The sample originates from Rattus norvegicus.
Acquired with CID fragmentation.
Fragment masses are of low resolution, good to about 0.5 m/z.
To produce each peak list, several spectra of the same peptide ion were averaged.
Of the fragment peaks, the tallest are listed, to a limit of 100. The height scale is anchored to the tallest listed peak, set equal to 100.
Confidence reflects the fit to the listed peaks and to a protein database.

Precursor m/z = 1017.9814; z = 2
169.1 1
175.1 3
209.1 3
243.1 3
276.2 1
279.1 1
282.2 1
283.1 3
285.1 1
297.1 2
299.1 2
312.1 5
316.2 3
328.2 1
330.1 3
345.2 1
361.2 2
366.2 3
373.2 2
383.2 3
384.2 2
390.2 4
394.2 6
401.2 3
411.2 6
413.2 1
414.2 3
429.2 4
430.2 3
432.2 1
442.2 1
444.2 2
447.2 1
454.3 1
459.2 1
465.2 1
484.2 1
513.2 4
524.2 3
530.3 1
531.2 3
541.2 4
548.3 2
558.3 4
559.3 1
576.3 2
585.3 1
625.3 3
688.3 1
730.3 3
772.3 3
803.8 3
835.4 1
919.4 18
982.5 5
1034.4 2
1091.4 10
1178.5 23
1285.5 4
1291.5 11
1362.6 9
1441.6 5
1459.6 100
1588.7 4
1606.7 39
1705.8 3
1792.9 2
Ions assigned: [(1459.6, "y13+"), (1606.7, "y14+"), (1178.5, "y10+"), (919.4, "y7+"), (1291.5, "y11+"), (1091.4, "y9+"), (1362.6, "y12+"), (411.2, "b5-H2O+"), (312.1, "b4-H2O+"), (1441.6, "y13-H2O+"), (429.2, "b5+"), (1588.7, "y14-H2O+"), (558.3, "b6-H2O+"), (401.2, "a5+"), (1705.8, "y15+"), (625.3, "y5+"), (524.2, "y4+"), (803.8, "y14++"), (330.1, "b4+"), (772.3, "y6+"), (730.3, "y13++"), (243.1, "b3+"), (175.1, "y1+"), (1034.4, "y8+"), (361.2, "y3+"), (576.3, "b6+")]
Sequences that fit:
* GGQSVFPALSGDFFTYADR (99%)
Modifications: none
Elemental formula: C93H131N23O29
Calculated monoisotopic mass: 2033.9483 Da
Share of listed intensity explained: 75%
Source protein: Alpha-mannosidase 2 (Man2a1, P28494)
Location: 480-498
Residues the ladder does not order: G1-Q3, A17-D18